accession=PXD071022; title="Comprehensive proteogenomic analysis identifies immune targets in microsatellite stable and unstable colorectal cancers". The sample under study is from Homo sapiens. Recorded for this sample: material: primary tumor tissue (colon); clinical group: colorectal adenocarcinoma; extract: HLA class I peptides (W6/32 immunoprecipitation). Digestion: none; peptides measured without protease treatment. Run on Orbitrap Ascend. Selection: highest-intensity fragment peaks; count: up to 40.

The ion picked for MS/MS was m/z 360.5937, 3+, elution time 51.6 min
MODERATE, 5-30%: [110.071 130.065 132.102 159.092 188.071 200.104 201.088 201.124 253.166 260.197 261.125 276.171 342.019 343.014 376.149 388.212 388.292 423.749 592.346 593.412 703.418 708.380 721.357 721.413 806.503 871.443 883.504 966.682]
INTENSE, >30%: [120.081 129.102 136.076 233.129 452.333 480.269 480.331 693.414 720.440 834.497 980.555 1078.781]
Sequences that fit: {"LRPLLVKKI": "90%"}
Mods: none
Formula: C52H98N14O10
Precursor mass error: +0.2 ppm
Share of listed intensity explained: 15%
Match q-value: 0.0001
Protein match: JNK1/MAPK8-associated membrane protein (JKAMP, Q9P055)
Residues: 171-179
Precursor neutral mass: 1078.759 Da
Order not shown by the fragments: R2-L4
Fragment ions:
m/z 132.102: y1
m/z 253.166: b2-NH3
m/z 260.197: y2
m/z 388.292: y3
m/z 452.333: a4
m/z 480.331: b4
m/z 593.412: b5
m/z 966.682: y8